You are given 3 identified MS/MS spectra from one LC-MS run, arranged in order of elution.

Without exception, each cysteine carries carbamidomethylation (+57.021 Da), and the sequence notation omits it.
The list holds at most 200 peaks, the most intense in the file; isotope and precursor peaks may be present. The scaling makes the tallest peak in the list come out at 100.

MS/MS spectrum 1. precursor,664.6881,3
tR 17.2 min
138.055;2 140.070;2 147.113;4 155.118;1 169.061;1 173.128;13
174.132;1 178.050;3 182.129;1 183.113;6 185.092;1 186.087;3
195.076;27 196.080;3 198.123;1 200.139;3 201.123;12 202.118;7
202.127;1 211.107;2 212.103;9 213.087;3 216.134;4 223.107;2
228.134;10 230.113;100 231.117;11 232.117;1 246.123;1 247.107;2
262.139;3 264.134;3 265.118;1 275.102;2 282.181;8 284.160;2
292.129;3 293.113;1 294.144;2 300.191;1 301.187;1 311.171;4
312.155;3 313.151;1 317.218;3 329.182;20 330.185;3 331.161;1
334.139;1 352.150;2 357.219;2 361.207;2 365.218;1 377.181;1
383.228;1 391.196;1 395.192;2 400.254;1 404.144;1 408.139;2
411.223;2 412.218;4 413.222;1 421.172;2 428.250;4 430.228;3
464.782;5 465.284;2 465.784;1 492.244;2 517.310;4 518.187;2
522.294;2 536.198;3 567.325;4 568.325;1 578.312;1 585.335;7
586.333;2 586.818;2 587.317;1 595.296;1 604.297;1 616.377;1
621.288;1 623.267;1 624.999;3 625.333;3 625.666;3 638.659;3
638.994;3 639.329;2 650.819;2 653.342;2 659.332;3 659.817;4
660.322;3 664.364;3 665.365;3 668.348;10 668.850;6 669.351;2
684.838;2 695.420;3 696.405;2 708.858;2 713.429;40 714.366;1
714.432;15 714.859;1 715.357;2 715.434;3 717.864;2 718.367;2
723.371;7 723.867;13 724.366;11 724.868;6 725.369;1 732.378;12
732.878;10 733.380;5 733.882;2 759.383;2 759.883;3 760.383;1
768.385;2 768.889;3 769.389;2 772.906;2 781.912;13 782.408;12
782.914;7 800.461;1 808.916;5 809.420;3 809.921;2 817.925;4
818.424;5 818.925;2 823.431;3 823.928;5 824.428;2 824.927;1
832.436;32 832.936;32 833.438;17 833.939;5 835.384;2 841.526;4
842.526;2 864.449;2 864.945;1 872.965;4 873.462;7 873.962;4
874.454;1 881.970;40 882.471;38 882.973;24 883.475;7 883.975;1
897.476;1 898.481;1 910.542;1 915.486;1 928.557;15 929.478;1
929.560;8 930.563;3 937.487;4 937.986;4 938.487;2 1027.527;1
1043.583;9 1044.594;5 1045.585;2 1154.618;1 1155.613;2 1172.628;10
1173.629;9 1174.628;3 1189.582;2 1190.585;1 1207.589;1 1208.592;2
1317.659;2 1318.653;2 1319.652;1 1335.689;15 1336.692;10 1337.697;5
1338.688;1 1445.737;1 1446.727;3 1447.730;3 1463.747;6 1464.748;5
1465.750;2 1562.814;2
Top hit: TQVTVQYEDSKPVRVDK, probability 99%
Formula: C86H142N24O30
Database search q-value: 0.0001
Taxon: Tepidanaerobacter acetatoxydans
Neutral mass: 1991.042 Da
Residues the ladder does not order: T1-Q2
Fragment matches:
y1: 147.113
y2: 262.139
y3: 361.207
y4: 517.310
y5: 616.377
y6: 713.429
y6^2: 357.219
y7: 841.526
y8: 928.557
y8^2: 464.782
y9: 1043.583
y9^2: 522.294
y10: 1172.628
y10^2: 586.818
y11: 1335.689
y11^2: 668.348
y12: 1463.747
y12^2: 732.378
y13: 1562.814
y13^2: 781.912
y14^2: 832.436
y15^2: 881.970
b2: 230.113
b3: 329.182
b4: 430.228
y6-H2O: 695.420
y6-NH3: 696.405
y8-H2O: 910.542
y10-H2O: 1154.618
y11-NH3: 1318.653
y12-H2O: 1445.737
y12-NH3: 1446.727
y12-H2O^2: 723.371
y12-NH3^2: 723.867
y13-H2O^2: 772.906
y14-H2O^2: 823.431
y14-NH3^2: 823.928
y15-H2O^2: 872.965
y15-NH3^2: 873.462
y16-NH3^2: 937.487
b2-H2O: 212.103
b2-NH3: 213.087
b3-H2O: 311.171
b3-NH3: 312.155
b4-H2O: 412.218
a2: 202.118
a3: 301.187
internal VT-CO: 173.128
internal VT-H2O: 183.113
internal SK-H2O: 198.123
internal QV-CO: 200.139
internal VT: 201.123
internal SK: 216.134
internal QV: 228.134
internal QY-CO: 264.134
internal YE-CO: 265.118
internal YE-H2O: 275.102
internal VTV-H2O: 282.181
internal QY: 292.129
internal YE: 293.113
internal VTV: 300.191
internal DSK-H2O: 313.151
internal DSK: 331.161
internal VQY: 391.196
internal YED: 408.139
internal QYE: 421.172
internal QVTV: 428.250
internal TVQY: 492.244
internal QYED: 536.198
internal PVRVD: 567.325
internal VT-CO isotope: 174.132
internal VT isotope: 202.127
b2 isotope: 231.117
b3 isotope: 330.185
b4-H2O isotope: 413.222
y8^2 isotope: 465.284
y8^2 2nd isotope: 465.784
internal PVRVD isotope: 568.325
y10^2 isotope: 587.317
y11^2 isotope: 668.850
y11^2 2nd isotope: 669.351
y6 isotope: 714.432
y6 2nd isotope: 715.434
y12-NH3^2 isotope: 724.366
y12-NH3^2 2nd isotope: 724.868
y12-NH3^2 3rd isotope: 725.369
y12^2 isotope: 732.878
y12^2 2nd isotope: 733.380
y12^2 3rd isotope: 733.882
y13^2 isotope: 782.408
y13^2 2nd isotope: 782.914
y14-NH3^2 isotope: 824.428
y14-NH3^2 2nd isotope: 824.927
y14^2 isotope: 832.936
y14^2 2nd isotope: 833.438
y14^2 3rd isotope: 833.939
y7 isotope: 842.526
y15-NH3^2 isotope: 873.962
y15^2 isotope: 882.471
y15^2 2nd isotope: 882.973
y15^2 3rd isotope: 883.475
y8 isotope: 929.560
y8 2nd isotope: 930.563
y16-NH3^2 isotope: 937.986
y16-NH3^2 2nd isotope: 938.487
y9 isotope: 1044.594
y10-H2O isotope: 1155.613
y10 isotope: 1173.629
y10 2nd isotope: 1174.628
y11-NH3 isotope: 1319.652
y11 isotope: 1336.692
y11 2nd isotope: 1337.697
y12-NH3 isotope: 1447.730
y12 isotope: 1464.748
y12 2nd isotope: 1465.750

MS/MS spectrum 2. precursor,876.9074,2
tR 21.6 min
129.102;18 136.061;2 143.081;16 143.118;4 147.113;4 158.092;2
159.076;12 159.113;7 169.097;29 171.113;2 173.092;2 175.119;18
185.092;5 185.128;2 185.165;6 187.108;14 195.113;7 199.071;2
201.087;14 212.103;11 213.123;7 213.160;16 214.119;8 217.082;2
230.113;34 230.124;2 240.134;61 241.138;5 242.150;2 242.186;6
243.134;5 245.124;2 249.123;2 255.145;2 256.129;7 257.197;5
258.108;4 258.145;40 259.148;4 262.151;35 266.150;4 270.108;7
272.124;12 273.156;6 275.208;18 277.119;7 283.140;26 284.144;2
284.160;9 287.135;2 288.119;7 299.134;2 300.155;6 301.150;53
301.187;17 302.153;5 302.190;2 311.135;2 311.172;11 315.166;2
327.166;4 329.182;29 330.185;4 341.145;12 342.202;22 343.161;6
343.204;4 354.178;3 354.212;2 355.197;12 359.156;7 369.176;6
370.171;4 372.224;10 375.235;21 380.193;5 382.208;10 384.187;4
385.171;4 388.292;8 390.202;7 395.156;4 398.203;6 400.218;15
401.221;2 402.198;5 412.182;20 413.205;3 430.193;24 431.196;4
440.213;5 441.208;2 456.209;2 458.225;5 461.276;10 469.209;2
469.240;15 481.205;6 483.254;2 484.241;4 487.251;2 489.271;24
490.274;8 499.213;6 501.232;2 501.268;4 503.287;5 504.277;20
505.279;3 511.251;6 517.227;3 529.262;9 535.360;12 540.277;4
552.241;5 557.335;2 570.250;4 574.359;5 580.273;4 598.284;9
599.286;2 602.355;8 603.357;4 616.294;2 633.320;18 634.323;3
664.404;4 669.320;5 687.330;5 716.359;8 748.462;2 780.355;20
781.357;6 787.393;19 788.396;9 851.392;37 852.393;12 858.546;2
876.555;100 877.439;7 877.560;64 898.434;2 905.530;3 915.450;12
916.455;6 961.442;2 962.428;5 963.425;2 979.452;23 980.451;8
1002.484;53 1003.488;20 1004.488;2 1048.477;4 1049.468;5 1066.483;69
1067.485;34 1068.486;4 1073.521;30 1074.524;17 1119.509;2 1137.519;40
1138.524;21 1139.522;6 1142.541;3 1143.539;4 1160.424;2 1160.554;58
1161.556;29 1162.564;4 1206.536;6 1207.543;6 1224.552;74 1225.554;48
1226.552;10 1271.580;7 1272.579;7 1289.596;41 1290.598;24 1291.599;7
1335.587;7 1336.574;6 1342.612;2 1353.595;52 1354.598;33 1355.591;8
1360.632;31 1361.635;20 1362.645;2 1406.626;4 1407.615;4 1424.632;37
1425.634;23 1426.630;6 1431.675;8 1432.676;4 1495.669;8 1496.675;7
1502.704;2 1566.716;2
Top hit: VSAAAESASQAM[Oxidation]EEISR, probability 99%
Formula: C69H117N21O30S
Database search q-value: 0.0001
Taxon: Acetivibrio thermocellus
Neutral mass: 1751.800 Da
Residues the ladder does not order: V1-S2
Fragment matches:
y1: 175.119
y2: 262.151
y3: 375.235
y4: 504.277
y5: 633.320
y6: 780.355
y7: 851.392
y8: 979.452
y9: 1066.483
y10: 1137.519
y11: 1224.552
y12: 1353.595
y13: 1424.632
y14: 1495.669
y15: 1566.716
b2: 187.108
b3: 258.145
b4: 329.182
b5: 400.218
b6: 529.262
b7: 616.294
b8: 687.330
y1-NH3: 158.092
y2-NH3: 245.124
y4-NH3: 487.251
y6-CH4SO: 716.359
y7-CH4SO: 787.393
y8-CH4SO: 915.450
y8-H2O: 961.442
y8-NH3: 962.428
y9-CH4SO: 1002.484
y9-H2O: 1048.477
y10-CH4SO: 1073.521
y10-H2O: 1119.509
y11-CH4SO: 1160.554
y11-H2O: 1206.536
y12-CH4SO: 1289.596
y12-H2O: 1335.587
y12-NH3: 1336.574
y13-CH4SO: 1360.632
y13-H2O: 1406.626
y13-NH3: 1407.615
y14-CH4SO: 1431.675
y15-CH4SO: 1502.704
b2-H2O: 169.097
b3-H2O: 240.134
b4-H2O: 311.172
b5-H2O: 382.208
b6-H2O: 511.251
b7-H2O: 598.284
b8-H2O: 669.320
a2: 159.113
a4: 301.187
a5: 372.224
a6: 501.268
internal AA: 143.081
internal SA: 159.076
internal AE-CO: 173.092
internal ES-H2O: 199.071
internal AE: 201.087
internal SAA-H2O: 212.103
internal AAA: 214.119
internal ES: 217.082
internal SAA: 230.113
internal EI: 243.134
internal AES-H2O: 270.108
internal AAE: 272.124
internal ASQ: 287.135
internal AES: 288.119
internal SAAA: 301.150
internal AAAE: 343.161
internal AAES: 359.156
b3-H2O isotope: 241.138
b3 isotope: 259.148
internal SAAA isotope: 302.153
a4 isotope: 302.190
b4 isotope: 330.185
b5 isotope: 401.221
y4 isotope: 505.279
b7-H2O isotope: 599.286
y5 isotope: 634.323
y6 isotope: 781.357
y7-CH4SO isotope: 788.396
y7 isotope: 852.393
y8-CH4SO isotope: 916.455
y8-NH3 isotope: 963.425
y8 isotope: 980.451
y9-CH4SO isotope: 1003.488
y9-CH4SO 2nd isotope: 1004.488
y9 isotope: 1067.485
y9 2nd isotope: 1068.486
y10-CH4SO isotope: 1074.524
y10 isotope: 1138.524
y10 2nd isotope: 1139.522
y11-CH4SO isotope: 1161.556
y11-CH4SO 2nd isotope: 1162.564
y11-H2O isotope: 1207.543
y11 isotope: 1225.554
y11 2nd isotope: 1226.552
y12-CH4SO isotope: 1290.598
y12-CH4SO 2nd isotope: 1291.599
y12 isotope: 1354.598
y12 2nd isotope: 1355.591
y13-CH4SO isotope: 1361.635
y13-CH4SO 2nd isotope: 1362.645
y13 isotope: 1425.634
y13 2nd isotope: 1426.630
y14-CH4SO isotope: 1432.676
y14 isotope: 1496.675

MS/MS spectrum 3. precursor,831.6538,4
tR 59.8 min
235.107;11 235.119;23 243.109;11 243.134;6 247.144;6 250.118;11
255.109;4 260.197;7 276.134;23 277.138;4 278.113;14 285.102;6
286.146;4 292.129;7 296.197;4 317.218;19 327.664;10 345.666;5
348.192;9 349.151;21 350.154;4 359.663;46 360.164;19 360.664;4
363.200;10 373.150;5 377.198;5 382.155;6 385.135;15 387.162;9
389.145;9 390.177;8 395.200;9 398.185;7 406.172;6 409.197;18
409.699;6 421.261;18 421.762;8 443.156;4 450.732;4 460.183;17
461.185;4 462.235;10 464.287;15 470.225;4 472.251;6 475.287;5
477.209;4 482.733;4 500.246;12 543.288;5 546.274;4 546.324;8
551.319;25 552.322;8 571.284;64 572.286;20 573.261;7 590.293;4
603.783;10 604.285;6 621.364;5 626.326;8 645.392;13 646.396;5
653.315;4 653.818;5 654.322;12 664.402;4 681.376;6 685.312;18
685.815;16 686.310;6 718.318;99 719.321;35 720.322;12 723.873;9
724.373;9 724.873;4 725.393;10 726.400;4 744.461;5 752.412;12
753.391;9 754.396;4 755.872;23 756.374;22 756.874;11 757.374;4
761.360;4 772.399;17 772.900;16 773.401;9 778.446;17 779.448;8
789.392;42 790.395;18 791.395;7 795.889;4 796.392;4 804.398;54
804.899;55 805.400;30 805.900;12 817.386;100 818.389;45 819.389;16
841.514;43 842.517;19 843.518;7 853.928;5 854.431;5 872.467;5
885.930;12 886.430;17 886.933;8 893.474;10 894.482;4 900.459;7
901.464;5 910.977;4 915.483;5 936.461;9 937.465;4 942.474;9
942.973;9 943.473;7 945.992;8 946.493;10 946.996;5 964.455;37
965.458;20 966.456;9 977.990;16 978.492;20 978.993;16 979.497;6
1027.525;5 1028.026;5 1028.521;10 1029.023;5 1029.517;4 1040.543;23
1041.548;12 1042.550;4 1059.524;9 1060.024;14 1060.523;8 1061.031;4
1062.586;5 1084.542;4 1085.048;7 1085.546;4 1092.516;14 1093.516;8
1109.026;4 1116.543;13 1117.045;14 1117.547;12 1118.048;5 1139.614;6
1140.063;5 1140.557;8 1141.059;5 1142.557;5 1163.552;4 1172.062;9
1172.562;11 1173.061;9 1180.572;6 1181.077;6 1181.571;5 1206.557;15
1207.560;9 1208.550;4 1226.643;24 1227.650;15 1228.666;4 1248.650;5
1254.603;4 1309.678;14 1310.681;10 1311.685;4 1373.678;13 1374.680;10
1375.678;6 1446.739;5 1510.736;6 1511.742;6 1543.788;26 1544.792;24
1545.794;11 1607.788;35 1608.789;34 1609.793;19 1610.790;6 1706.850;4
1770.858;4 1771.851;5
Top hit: DRDIAM[Oxidation]VFQNYALYPHM[Oxidation]SVFDNISFGLK, probability 99%
Formula: C151H223N37O44S2
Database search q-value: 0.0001
Taxon: Coprothermobacter proteolyticus
Neutral mass: 3322.586 Da
Residues the ladder does not order: D1-D3, L27-K28
Fragment matches:
y2: 260.197
y3: 317.218
y4: 464.287
y5: 551.319
y6: 664.402
y7: 778.446
y8: 893.474
y9: 1040.543
y10: 1139.614
y11: 1226.643
y12: 1373.678
y13: 1510.736
y13^2: 755.872
y14: 1607.788
y14^2: 804.398
y15: 1770.858
y15^2: 885.930
y16^2: 942.474
y17^2: 977.990
y18^2: 1059.524
y19^2: 1116.543
y20^2: 1180.572
b3: 387.162
b4: 500.246
b5: 571.284
b5^2: 286.146
b6: 718.318
b6^2: 359.663
b7: 817.386
b7^2: 409.197
b8: 964.455
b8^2: 482.733
b9: 1092.516
b10: 1206.557
b10^2: 603.783
b11^2: 685.312
y12-CH4SO: 1309.678
y13-CH4SO: 1446.739
y13-CH4SO^2: 723.873
y14-CH4SO: 1543.788
y14-CH4SO^2: 772.399
y14-NH3^2: 795.889
y15-CH4SO: 1706.850
y15-CH4SO^2: 853.928
y17-CH4SO^2: 945.992
y18-CH4SO^2: 1027.525
y19-CH4SO^2: 1084.542
y20-NH3^2: 1172.062
b2-NH3: 255.109
b6-CH4SO: 654.322
b7-CH4SO: 753.391
b8-CH4SO: 900.459
b9-CH4SO: 1028.521
b10-CH4SO: 1142.557
a4: 472.251
a5: 543.288
a7: 789.392
a8: 936.461
internal YA: 235.107
internal PH: 235.119
internal QN: 243.109
internal VF: 247.144
internal NY-CO: 250.118
internal FQ: 276.134
internal NY: 278.113
internal HM[Oxidation]: 285.102
internal SFG: 292.129
internal YAL: 348.192
internal NYA: 349.151
internal PHM[Oxidation]: 382.155
internal FQN: 390.177
internal YPH: 398.185
internal QNY: 406.172
internal NYAL: 462.235
internal QNYA: 477.209
internal FQ isotope: 277.138
internal NYA isotope: 350.154
b6^2 isotope: 360.164
b6^2 2nd isotope: 360.664
b7^2 isotope: 409.699
y5 isotope: 552.322
b5 isotope: 572.286
b10^2 isotope: 604.285
b11^2 isotope: 685.815
b11^2 2nd isotope: 686.310
b6 isotope: 719.321
b6 2nd isotope: 720.322
y13-CH4SO^2 isotope: 724.373
y13-CH4SO^2 2nd isotope: 724.873
b7-CH4SO isotope: 754.396
y13^2 isotope: 756.374
y13^2 2nd isotope: 756.874
y13^2 3rd isotope: 757.374
y14-CH4SO^2 isotope: 772.900
y14-CH4SO^2 2nd isotope: 773.401
y7 isotope: 779.448
a7 isotope: 790.395
a7 2nd isotope: 791.395
y14-NH3^2 isotope: 796.392
y14^2 isotope: 804.899
y14^2 2nd isotope: 805.400
y14^2 3rd isotope: 805.900
b7 isotope: 818.389
b7 2nd isotope: 819.389
y15-CH4SO^2 isotope: 854.431
y15^2 isotope: 886.430
y15^2 2nd isotope: 886.933
y8 isotope: 894.482
b8-CH4SO isotope: 901.464
a8 isotope: 937.465
y16^2 isotope: 942.973
y16^2 2nd isotope: 943.473
y17-CH4SO^2 isotope: 946.493
y17-CH4SO^2 2nd isotope: 946.996
b8 isotope: 965.458
b8 2nd isotope: 966.456
y17^2 isotope: 978.492
y17^2 2nd isotope: 978.993
y17^2 3rd isotope: 979.497
y18-CH4SO^2 isotope: 1028.026
b9-CH4SO isotope: 1029.517
y9 isotope: 1041.548
y9 2nd isotope: 1042.550
y18^2 isotope: 1060.024
y18^2 2nd isotope: 1060.523
y18^2 3rd isotope: 1061.031
y19-CH4SO^2 isotope: 1085.048
y19-CH4SO^2 2nd isotope: 1085.546
b9 isotope: 1093.516
y19^2 isotope: 1117.045
y19^2 2nd isotope: 1117.547
y19^2 3rd isotope: 1118.048
y20-NH3^2 isotope: 1172.562
y20-NH3^2 2nd isotope: 1173.061
y20^2 isotope: 1181.077
y20^2 2nd isotope: 1181.571
b10 isotope: 1207.560
y11 isotope: 1227.650
y12-CH4SO isotope: 1310.681
y12-CH4SO 2nd isotope: 1311.685
y12 isotope: 1374.680
y12 2nd isotope: 1375.678
y13 isotope: 1511.742
y14-CH4SO isotope: 1544.792
y14-CH4SO 2nd isotope: 1545.794
y14 isotope: 1608.789
y14 2nd isotope: 1609.793
y14 3rd isotope: 1610.790
y15 isotope: 1771.851

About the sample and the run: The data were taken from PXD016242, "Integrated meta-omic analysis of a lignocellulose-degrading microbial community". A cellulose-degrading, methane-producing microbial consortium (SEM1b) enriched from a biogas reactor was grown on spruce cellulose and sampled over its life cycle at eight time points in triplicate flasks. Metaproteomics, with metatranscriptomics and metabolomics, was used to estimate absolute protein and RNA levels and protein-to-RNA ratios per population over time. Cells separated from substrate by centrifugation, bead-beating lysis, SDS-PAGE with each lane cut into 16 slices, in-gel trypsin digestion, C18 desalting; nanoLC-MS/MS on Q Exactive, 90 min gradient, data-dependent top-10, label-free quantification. Experimental condition: organism: SEM1b microbial consortium (Ruminiclostridium thermocellum, Coprothermobacter proteolyticus, Methanothermobacter thermautotrophicus and others); material: cells from culture; medium: spruce cellulose medium; time: 23 h. For digestion, trypsin was used. Mass spectrometer Q Exactive, fragmentation HCD.